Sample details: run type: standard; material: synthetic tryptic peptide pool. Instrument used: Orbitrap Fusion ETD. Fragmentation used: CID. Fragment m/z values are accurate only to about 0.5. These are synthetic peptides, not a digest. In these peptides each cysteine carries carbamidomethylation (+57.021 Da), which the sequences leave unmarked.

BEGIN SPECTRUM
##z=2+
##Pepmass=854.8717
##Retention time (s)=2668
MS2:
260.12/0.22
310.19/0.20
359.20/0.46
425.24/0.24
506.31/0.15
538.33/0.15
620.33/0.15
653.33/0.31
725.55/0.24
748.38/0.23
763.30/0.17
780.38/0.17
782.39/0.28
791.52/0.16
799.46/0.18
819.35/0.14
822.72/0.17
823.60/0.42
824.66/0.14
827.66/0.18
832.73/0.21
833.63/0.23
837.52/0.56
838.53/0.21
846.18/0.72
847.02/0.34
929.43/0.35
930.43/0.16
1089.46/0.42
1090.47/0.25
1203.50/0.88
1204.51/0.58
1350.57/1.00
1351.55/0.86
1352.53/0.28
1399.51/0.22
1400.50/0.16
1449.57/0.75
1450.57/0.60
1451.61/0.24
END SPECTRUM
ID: CVVFNCFEDLDYK (prob. 99%)
Intensity explained: 72%; Bond coverage: 10 of 12; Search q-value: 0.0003; Neutral mass: 1707.729 Da
Peak annotations:
y2+ +YK 310.19
y3+ +D 425.24
y4+ +L 538.33
y5+ +D 653.33
y6+ +E 782.39
y7+ +F 929.43
y8+ +C 1089.46
y9+ +N 1203.50
y10+ +F 1350.57
y11+ +V 1449.57
y11++ 725.55
b2+ +CV 260.12
b3+ +V 359.20
b4+ +F 506.31
b5+ +N 620.33
b6+ +C 780.38
b11+ 1399.51
b6-NH3+ 763.30
prec-H2O++ 846.18
y7+ isotope 930.43
y8+ isotope 1090.47
y9+ isotope 1204.51
y10+ isotope 1351.55
b11+ isotope 1400.50
y11+ isotope 1450.57